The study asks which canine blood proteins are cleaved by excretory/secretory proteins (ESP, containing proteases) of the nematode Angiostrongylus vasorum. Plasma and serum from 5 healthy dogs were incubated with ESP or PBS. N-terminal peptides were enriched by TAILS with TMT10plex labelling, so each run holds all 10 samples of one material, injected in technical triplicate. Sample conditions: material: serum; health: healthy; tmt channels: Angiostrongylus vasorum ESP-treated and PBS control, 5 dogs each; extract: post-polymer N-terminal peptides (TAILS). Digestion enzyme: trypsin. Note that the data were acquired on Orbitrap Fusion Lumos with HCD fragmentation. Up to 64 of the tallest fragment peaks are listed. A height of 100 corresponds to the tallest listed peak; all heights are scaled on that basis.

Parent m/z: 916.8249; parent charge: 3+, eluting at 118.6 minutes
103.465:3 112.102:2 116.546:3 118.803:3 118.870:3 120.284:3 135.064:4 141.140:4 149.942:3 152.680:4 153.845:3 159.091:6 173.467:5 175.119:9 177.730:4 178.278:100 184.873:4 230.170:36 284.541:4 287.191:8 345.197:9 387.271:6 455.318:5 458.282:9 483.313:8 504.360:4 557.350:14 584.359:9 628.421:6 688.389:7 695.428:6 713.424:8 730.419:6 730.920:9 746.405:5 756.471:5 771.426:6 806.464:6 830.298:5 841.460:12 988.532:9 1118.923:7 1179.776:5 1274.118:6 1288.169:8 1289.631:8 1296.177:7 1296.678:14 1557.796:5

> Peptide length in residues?
It has 19 residues.

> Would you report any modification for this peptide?
Yes, specifically a TMT 6/10/11-plex tag on the N-terminus and a TMT 6/10/11-plex tag on K13.

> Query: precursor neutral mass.
2747.453 Da, where the mass equals 3 times (m/z − 1.00728).

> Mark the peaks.
Imm-W	159.091
y1	175.119
tag ion	230.170
b1	287.191
y3	387.271
a3	455.318
b3	483.313
b4	584.359
y10++	730.419
y10++ isotope	730.920
y6	746.405
b6	841.460
b7	988.532
b9	1289.631

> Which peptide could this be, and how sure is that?
[TMT6plex]-GPVTQEFWDNLEK[TMT6plex]ETEVLR (confident, 99%)

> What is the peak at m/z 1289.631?
The signal at m/z 1289.631 is annotated b9: the first 9 residues (GPVTQEFWD), charge 1+.